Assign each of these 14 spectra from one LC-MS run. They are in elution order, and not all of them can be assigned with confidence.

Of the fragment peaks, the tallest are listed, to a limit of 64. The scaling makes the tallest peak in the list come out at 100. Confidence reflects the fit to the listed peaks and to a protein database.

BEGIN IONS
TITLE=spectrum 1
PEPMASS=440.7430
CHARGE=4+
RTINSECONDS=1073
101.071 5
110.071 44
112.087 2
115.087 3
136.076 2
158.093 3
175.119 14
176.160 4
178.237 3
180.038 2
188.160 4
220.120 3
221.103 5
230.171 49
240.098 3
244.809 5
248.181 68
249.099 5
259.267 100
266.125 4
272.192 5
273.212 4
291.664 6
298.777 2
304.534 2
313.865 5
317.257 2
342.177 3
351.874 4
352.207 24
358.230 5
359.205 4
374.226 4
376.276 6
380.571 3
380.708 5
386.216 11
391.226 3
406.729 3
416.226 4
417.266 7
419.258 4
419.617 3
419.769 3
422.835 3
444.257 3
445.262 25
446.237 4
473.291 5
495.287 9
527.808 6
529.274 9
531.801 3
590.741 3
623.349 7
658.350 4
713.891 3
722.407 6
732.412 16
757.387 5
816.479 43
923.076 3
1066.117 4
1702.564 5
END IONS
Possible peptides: {"(tmt)-SGAHK(tmt)DIM(ox)SPSR": 0.95}
Bonds covered: 8 of 11 | Order taken from the database: S1-G2, I7-M8, P10-S11
Marked peaks:
175.12 → y1
359.21 → y3
446.24 → y4
658.35 → y9++
374.23 → b2
445.26 → b3
291.66 → b4++
313.87 → b5+++
527.81 → b6++
352.21 → b6+++
158.09 → y1-NH3
342.18 → y3-NH3
529.27 → y5-CH4SO
757.39 → y7-CH4SO
417.27 → a3
266.13 → internal-GAH
110.07 → imm H
112.09 → imm R-NH3
230.17 → intact tag

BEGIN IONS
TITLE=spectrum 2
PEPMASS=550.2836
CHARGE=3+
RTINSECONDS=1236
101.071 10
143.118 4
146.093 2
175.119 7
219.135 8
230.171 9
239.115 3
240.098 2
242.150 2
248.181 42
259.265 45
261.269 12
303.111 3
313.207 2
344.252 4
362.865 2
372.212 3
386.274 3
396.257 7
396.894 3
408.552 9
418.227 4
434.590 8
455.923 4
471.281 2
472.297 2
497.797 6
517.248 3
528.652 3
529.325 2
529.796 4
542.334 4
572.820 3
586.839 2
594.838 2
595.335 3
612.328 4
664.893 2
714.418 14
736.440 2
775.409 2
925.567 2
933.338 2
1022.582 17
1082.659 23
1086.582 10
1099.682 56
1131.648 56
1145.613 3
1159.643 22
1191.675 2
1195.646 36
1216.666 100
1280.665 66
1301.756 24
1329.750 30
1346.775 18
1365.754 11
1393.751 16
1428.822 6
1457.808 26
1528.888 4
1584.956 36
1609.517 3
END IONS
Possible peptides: unassigned

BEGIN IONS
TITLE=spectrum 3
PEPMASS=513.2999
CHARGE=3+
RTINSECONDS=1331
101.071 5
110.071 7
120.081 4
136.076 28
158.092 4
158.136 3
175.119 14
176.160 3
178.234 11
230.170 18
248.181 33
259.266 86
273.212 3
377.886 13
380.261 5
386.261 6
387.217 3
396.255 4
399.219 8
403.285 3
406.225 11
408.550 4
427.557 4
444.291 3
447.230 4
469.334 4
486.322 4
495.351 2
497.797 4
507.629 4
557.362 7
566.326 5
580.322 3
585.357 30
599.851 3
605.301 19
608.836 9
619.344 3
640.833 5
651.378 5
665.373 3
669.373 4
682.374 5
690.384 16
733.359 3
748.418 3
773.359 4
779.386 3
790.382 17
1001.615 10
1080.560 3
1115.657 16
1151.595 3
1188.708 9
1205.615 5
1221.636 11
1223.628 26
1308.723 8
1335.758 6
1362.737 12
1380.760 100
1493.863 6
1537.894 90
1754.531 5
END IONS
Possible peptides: {"(tmt)-ATK(tmt)QNNTFR": 0.85}
Bonds covered: 6 of 8 | Order taken from the database: T2-K3, T7-F8
Marked peaks:
175.12 → y1
779.39 → y6
619.34 → y8++
380.26 → b3++
444.29 → b4++
1001.62 → b5
1115.66 → b6
158.09 → y1-NH3
599.85 → b7-H2O++
273.21 → a1
507.63 → prec-NH3+++
1537.89 → prec
101.07 → imm Q
120.08 → imm F
230.17 → intact tag
Likely co-fragmented peptide: (tmt)-VGQAYGQGTNSAR (3+, m/z 513.27): b2 386.26, y4 447.23, b4 585.36, y6 605.30, y7 733.36, b5 748.42, y8 790.38, b10 1205.62

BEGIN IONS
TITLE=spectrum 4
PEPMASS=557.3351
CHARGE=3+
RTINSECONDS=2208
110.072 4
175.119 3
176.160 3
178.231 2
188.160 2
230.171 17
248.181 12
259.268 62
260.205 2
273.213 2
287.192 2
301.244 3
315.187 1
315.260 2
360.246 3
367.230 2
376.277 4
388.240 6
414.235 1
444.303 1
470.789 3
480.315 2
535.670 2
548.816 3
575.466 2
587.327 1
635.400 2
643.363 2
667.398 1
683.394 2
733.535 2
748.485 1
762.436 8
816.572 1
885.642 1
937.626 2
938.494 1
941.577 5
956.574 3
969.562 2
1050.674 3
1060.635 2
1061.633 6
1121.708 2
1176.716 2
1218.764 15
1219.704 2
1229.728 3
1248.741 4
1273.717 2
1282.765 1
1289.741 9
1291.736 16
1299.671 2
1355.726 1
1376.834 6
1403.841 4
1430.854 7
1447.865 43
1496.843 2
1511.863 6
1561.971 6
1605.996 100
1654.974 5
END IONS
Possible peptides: {"(tmt)-GTPASFM(ox)K(tmt)K(tmt)": 0.70}
Marked peaks:
376.28 → y1
733.54 → y2
1282.77 → y7
287.19 → b1
388.24 → b2
643.36 → b5
816.57 → y3-CH4SO
1050.67 → y5-CH4SO
1121.71 → y6-CH4SO
1218.76 → y7-CH4SO
360.25 → a2
230.17 → intact tag

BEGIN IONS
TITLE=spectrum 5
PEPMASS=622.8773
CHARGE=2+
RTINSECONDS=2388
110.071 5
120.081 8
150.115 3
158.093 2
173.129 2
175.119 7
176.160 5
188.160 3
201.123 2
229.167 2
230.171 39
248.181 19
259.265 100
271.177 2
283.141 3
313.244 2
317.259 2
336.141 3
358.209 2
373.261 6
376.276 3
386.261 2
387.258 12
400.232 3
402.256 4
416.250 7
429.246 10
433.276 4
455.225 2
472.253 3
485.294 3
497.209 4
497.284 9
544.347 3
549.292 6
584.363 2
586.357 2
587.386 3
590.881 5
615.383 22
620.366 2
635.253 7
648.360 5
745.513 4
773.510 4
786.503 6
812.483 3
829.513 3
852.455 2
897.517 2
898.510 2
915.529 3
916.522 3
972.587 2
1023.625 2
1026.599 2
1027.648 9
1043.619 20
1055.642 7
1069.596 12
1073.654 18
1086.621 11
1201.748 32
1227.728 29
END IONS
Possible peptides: unknown

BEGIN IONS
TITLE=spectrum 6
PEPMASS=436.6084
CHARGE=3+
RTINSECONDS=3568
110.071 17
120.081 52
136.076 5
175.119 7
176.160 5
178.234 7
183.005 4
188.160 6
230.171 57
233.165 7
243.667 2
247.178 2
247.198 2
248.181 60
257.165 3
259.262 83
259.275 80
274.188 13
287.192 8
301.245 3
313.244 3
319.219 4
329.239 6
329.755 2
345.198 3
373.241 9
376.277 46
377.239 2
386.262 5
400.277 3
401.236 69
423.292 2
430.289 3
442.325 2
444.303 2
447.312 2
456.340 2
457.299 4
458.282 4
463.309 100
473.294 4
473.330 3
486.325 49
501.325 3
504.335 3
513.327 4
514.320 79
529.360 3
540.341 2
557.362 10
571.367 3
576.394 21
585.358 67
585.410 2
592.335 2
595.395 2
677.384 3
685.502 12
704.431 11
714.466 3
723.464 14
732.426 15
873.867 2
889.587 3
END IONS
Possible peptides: {"(tmt)-GNIAFISK(tmt)": 0.98}
Bonds covered: 7 of 7 | Order taken from the database: none
Marked peaks:
376.28 → y1
463.31 → y2
576.39 → y3
723.46 → y4
287.19 → b1
401.24 → b2
514.32 → b3
585.36 → b4
732.43 → b5
373.24 → a2
486.33 → a3
557.36 → a4
704.43 → a5
120.08 → imm F
230.17 → intact tag

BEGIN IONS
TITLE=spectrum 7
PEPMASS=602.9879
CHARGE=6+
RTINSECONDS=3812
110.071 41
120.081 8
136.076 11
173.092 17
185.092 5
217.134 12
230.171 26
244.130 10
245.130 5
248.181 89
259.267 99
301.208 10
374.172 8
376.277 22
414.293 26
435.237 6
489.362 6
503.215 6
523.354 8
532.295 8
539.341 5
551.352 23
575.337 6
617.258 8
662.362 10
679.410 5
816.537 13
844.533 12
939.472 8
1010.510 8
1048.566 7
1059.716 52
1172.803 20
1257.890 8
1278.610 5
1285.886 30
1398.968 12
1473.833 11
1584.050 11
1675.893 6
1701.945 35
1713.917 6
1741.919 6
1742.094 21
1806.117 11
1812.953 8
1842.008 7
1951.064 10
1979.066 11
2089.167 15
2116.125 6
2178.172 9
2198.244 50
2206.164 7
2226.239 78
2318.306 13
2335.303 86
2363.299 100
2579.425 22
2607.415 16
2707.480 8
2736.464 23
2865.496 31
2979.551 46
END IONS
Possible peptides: no reliable match

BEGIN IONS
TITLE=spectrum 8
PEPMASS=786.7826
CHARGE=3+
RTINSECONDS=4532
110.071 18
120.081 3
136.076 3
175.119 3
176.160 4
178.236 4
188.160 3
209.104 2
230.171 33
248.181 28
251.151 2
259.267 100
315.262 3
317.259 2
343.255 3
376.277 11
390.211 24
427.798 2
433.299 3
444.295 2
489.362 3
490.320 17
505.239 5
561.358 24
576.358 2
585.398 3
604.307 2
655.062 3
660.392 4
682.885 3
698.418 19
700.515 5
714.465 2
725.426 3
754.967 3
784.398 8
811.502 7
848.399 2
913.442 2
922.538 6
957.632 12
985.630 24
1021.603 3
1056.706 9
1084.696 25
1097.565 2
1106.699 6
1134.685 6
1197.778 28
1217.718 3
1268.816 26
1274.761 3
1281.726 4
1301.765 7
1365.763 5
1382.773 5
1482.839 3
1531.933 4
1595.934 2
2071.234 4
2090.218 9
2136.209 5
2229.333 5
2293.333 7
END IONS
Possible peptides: unassigned

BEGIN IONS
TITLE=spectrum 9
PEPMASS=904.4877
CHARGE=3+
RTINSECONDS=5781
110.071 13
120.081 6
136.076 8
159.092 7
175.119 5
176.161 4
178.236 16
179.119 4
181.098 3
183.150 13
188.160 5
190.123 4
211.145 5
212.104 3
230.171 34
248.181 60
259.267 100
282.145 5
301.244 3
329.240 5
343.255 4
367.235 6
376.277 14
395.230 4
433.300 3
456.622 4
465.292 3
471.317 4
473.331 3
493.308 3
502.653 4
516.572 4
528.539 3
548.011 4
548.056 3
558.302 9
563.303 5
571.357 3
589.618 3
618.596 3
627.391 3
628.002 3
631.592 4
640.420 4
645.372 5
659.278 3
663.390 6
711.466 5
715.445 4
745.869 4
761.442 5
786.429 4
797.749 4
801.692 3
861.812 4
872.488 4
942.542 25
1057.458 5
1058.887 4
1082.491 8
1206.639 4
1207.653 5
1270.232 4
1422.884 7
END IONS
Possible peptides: unidentified

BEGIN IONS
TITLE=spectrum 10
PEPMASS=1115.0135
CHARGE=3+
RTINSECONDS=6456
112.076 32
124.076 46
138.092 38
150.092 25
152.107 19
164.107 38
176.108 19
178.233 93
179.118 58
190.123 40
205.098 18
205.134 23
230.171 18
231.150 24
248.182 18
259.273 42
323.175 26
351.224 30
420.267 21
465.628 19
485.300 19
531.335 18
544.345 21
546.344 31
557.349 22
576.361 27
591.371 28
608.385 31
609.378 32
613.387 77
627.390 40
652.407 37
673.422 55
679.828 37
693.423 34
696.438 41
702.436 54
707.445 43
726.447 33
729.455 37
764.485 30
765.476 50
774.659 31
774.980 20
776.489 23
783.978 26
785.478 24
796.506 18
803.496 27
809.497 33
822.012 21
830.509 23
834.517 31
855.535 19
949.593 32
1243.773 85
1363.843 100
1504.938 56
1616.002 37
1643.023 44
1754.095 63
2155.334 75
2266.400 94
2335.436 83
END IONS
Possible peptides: no confident match

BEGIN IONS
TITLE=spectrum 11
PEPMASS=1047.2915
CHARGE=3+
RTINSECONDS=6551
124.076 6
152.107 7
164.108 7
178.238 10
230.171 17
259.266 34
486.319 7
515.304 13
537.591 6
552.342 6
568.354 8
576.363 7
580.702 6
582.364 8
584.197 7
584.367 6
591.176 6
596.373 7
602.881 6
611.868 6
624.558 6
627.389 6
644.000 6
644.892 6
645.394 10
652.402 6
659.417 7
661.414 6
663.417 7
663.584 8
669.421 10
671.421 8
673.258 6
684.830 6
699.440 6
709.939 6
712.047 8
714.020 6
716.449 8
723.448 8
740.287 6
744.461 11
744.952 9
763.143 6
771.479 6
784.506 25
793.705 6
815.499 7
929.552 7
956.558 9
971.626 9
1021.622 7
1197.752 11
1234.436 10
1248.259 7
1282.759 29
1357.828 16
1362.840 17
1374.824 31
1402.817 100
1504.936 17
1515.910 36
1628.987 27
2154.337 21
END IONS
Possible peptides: none found

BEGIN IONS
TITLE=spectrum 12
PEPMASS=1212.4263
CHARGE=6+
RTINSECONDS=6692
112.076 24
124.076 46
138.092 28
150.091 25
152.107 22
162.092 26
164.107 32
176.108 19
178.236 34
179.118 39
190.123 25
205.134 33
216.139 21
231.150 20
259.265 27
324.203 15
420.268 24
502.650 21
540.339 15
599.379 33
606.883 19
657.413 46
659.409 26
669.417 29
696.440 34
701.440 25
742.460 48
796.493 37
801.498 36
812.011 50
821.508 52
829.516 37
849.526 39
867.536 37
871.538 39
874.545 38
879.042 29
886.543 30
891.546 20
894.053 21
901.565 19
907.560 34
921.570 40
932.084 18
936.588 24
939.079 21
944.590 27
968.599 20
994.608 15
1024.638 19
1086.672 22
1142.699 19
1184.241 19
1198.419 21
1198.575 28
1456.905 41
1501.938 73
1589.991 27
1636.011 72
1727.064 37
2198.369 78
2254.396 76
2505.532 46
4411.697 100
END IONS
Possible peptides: unknown

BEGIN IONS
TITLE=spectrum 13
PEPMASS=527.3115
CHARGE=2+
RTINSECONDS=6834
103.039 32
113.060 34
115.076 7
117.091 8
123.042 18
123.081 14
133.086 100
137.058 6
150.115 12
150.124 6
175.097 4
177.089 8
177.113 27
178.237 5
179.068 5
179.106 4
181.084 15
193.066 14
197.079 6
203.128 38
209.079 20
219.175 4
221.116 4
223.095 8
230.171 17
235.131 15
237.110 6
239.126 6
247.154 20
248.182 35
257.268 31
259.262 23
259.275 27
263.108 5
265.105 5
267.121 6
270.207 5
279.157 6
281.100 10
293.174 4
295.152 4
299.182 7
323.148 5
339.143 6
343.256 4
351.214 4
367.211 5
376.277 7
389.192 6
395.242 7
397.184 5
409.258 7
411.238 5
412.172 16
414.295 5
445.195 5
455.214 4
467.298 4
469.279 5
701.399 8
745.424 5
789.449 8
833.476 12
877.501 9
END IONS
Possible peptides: unknown

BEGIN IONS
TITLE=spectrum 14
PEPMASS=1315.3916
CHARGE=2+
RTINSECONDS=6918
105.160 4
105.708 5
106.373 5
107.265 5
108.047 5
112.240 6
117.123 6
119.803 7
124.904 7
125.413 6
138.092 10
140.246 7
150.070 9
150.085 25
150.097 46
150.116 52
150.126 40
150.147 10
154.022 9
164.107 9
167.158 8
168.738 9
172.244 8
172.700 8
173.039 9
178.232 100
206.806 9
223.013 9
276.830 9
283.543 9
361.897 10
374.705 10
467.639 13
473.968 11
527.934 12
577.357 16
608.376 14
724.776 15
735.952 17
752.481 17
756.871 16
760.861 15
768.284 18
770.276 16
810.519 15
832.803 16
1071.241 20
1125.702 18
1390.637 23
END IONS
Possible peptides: no reliable match

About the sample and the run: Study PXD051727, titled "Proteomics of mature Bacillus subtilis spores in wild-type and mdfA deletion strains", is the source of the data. The sample was prepared from Bacillus subtilis PY79. The sample: strain: PY79; material: mature spores; extract: high pH reversed-phase peptide fraction; fraction: 7. Proteolysis: trypsin. Spectra from Orbitrap Fusion.